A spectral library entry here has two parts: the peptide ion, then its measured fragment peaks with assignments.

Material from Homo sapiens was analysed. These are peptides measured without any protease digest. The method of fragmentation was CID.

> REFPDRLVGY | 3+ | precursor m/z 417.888
136.076	4	immonium Y
165.055	2	?
182.081	8	y1
193.097	5	?
239.103	30	y2
338.171	3	y3
401.203	2	b6^2
402.554	2	?
403.195	4	?
433.220	3	b3
457.746	7	b7^2
498.275	6	b8-H2O^2
507.280	100	b8^2
535.791	47	b9^2
Conf.: 99%

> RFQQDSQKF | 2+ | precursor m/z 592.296
178.240	4	?
178.250	7	?
216.098	4	?
240.134	7	?
294.181	8	y2
327.166	4	?
355.070	20	?
381.681	3	b6^2
432.235	13	b3
484.206	4	?
487.219	7	?
492.240	14	?
500.750	3	b8-H2O^2
501.212	16	?
501.247	3	b8-NH3^2
501.808	4	?
505.614	8	?
506.280	4	?
509.272	25	y4
518.761	16	?
526.828	9	?
551.732	6	?
559.291	9	?
559.792	68	?
565.228	3	?
565.979	4	?
568.922	3	?
569.116	23	?
569.320	48	?
569.520	37	?
569.576	3	?
569.724	13	?
569.921	11	?
569.987	4	?
571.000	3	?
572.314	4	?
572.655	8	?
572.818	16	?
572.898	3	?
572.984	15	?
573.148	7	?
573.803	3	?
574.288	11	?
575.277	3	?
575.652	3	?
575.816	7	?
575.986	16	?
577.073	3	?
658.293	4	b5-NH3
667.284	3	?
675.321	69	b5
729.673	5	?
735.333	3	y6-NH3
744.344	3	b6-H2O
762.353	19	b6
830.349	3	?
838.359	4	?
860.398	3	?
872.403	6	b7-H2O
873.392	6	b7-NH3
874.384	3	?
890.412	100	b7
967.408	3	?
1018.500	9	b8
Conf.: 99%

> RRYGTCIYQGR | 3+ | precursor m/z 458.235
136.076	6	immonium Y
157.109	4	b2^2
158.093	8	y1-NH3
175.119	9	y1
215.114	4	y2-NH3
232.140	10	y2
254.161	4	?
292.129	4	int(YQ)
295.164	5	?
303.677	4	?
342.188	5	y3-H2O
343.172	8	y3-NH3
347.166	5	?
351.660	6	?
355.182	4	?
357.704	7	?
360.199	31	y3
369.121	4	?
369.179	13	b6^2
401.221	4	?
403.211	5	?
411.724	12	?
422.741	7	?
425.721	13	b7^2
432.548	4	?
437.556	17	?
437.893	26	?
443.238	7	?
443.559	36	?
444.243	15	?
446.228	9	?
446.558	14	?
446.904	8	?
488.226	5	?
493.256	13	?
507.254	23	b8^2
515.767	9	?
516.268	11	b4-NH3
523.263	100	y4
557.285	13	?
558.299	6	?
562.278	4	b9-H2O^2
562.772	6	b9-NH3^2
571.283	31	b9^2
577.283	5	?
585.796	14	?
590.790	6	b10-H2O^2
591.281	15	b10-NH3^2
599.304	9	?
599.794	33	b10^2
608.308	8	?
608.800	32	y10^2
617.315	8	b5-NH3
636.348	26	y5
648.321	7	?
657.326	63	?
672.342	6	?
676.297	4	?
678.346	6	?
678.837	4	?
720.326	25	b6-NH3
739.356	15	y6
833.410	12	b7-NH3
1060.490	7	y9
Conf.: 99%

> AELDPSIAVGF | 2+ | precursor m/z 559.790
178.247	6	?
188.071	6	?
205.097	9	y2-H2O
219.076	5	?
223.108	28	y2
233.165	8	?
237.087	7	?
261.160	8	?
283.144	14	?
295.165	13	?
311.139	9	?
322.176	6	y3
348.191	7	?
392.296	6	?
393.213	66	y4
429.198	45	b4
447.224	12	?
480.272	11	?
481.585	5	?
484.714	13	?
493.719	8	?
493.807	9	?
494.268	16	?
506.298	9	y5
515.717	22	?
520.270	12	?
525.267	31	?
527.228	18	?
528.197	5	?
537.711	5	?
541.255	7	?
541.750	7	?
543.301	10	?
575.283	31	?
577.266	28	?
613.282	7	b6
642.293	5	?
644.838	6	?
672.336	24	?
673.291	15	?
690.383	65	y7
711.384	8	?
721.874	13	?
726.368	100	b7
745.389	9	?
754.445	9	?
768.378	9	?
795.408	11	?
797.404	15	b8
802.347	6	?
802.411	7	?
805.409	6	y8
807.405	33	?
824.462	22	?
839.365	6	?
858.472	12	?
881.463	25	?
896.473	65	b9
915.425	37	?
953.489	11	b10
969.409	5	?
986.427	36	?
987.532	11	?
989.447	7	?
Conf.: 99%